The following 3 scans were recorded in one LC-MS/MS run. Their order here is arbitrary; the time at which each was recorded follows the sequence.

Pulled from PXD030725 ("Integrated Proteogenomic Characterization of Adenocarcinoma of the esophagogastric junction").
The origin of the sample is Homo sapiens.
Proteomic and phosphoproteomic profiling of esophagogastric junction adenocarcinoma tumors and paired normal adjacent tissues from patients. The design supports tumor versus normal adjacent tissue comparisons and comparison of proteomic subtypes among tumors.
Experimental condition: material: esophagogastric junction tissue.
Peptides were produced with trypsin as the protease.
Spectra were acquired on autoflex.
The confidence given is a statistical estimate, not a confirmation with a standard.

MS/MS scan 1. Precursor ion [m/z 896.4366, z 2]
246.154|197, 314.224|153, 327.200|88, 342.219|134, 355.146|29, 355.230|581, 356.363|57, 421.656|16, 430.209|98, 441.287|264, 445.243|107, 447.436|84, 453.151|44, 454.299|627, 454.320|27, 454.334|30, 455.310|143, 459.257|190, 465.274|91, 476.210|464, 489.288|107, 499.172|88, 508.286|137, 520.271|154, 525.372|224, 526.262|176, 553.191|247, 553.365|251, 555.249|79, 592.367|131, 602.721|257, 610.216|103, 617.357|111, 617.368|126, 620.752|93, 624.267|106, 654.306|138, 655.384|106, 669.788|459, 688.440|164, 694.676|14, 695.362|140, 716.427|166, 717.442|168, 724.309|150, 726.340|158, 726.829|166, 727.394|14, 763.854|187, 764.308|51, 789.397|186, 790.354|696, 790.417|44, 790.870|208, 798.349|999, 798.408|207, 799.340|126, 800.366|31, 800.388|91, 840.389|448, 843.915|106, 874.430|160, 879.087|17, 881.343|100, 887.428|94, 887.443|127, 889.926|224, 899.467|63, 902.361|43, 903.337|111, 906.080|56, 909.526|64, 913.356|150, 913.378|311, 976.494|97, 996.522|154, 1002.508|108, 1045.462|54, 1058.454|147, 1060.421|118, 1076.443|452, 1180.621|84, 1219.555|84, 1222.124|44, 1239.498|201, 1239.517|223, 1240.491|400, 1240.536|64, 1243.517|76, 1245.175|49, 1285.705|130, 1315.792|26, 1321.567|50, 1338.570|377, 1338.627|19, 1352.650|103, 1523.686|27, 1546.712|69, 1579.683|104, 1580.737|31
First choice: LVGAIVYYDGQHN[+0.9840]DAR
How sure: 95%
Fragment assignments:
246.15,y2
454.30,b5
476.21,y4
525.37,a6
553.37,b6
669.79,y11^2
688.44,a7
716.43,b7
724.31,y6-NH3
726.34,y12^2
790.35,y14^2
798.35,y7
800.37,b15-H2O^2
887.43,p-H2O^2
913.38,y8
1076.44,y9
1239.50,y10
1321.57,y11-NH3
1338.57,y11
1546.71,b14
1579.68,y14
Recorded at 40.3 min

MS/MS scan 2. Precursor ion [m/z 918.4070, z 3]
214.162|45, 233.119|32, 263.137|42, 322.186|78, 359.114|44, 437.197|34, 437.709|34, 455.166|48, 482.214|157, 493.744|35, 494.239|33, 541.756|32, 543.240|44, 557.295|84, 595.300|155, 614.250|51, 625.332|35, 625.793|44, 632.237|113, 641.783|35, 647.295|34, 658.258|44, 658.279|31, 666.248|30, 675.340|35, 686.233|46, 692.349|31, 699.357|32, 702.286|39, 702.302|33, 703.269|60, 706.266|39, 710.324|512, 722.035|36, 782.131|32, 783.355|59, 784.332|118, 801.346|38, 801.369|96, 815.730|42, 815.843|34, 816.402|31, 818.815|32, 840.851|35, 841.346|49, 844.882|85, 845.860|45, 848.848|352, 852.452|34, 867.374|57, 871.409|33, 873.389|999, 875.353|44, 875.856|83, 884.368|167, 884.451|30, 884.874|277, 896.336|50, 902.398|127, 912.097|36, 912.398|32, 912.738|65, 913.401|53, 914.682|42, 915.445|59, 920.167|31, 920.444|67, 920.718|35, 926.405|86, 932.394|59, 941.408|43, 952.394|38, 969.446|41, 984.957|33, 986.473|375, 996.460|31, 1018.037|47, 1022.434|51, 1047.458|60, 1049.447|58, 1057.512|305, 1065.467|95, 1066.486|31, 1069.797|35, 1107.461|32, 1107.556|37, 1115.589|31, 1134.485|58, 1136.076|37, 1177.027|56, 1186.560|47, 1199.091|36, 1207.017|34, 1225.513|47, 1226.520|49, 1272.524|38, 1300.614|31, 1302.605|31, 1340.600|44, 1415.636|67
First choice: LVENTDETYC[+57.0215]IDNEALYDIC[+57.0215]FR
How sure: 99%
Fragment assignments:
322.19,y2
437.20,y6^2
482.21,y3
493.74,y7^2
557.30,b5
595.30,y4
710.32,y5
783.36,b7-H2O
784.33,b7-NH3
801.37,b7
844.88,y13^2
873.39,y6
902.40,b8
912.40,p-H2O^3
912.74,p-NH3^3
926.41,y14^2
969.45,y7-NH3
986.47,y7
1047.46,b9-H2O
1057.51,y8
1065.47,b9
1186.56,y9
1225.51,b10
1226.52,b10+i
1300.61,y10
1415.64,y11
Recorded at 73.3 min

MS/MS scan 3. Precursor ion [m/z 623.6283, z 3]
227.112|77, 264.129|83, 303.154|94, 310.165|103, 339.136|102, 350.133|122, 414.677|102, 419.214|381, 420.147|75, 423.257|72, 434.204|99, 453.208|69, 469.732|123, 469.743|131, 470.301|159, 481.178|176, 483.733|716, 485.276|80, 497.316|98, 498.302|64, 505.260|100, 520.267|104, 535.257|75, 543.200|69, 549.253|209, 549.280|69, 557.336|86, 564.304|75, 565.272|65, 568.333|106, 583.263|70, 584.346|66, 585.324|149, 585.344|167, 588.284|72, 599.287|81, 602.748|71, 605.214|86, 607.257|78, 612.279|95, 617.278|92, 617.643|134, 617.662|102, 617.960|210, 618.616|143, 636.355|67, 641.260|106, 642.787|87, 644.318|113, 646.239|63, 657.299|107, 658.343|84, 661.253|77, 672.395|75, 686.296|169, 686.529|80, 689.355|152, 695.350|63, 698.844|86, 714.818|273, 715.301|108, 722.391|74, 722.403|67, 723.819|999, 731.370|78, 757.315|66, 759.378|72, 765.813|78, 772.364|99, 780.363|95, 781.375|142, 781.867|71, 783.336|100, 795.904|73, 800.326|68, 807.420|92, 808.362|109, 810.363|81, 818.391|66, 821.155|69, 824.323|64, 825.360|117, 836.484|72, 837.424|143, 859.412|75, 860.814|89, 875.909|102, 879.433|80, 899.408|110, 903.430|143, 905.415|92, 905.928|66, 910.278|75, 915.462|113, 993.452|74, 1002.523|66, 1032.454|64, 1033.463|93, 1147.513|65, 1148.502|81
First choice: RDLISHDEMFSDIYK
How sure: 99%
Fragment assignments:
350.13,FSD internal
419.21,b7^2
423.26,y3
453.21,ISHD internal
481.18,MFSD internal
483.73,b8^2
498.30,b4
520.27,y4-H2O
549.25,b9^2
557.34,a5
585.34,b5
617.96,p-NH3^3
642.79,y10^2
657.30,b11-H2O^2
686.30,y11^2
714.82,b12-H2O^2
715.30,b12-NH3^2
722.39,b6
723.82,b12^2
780.36,b13^2
837.42,b7
903.43,y7
1032.45,y8
1147.51,y9
Recorded at 46.5 min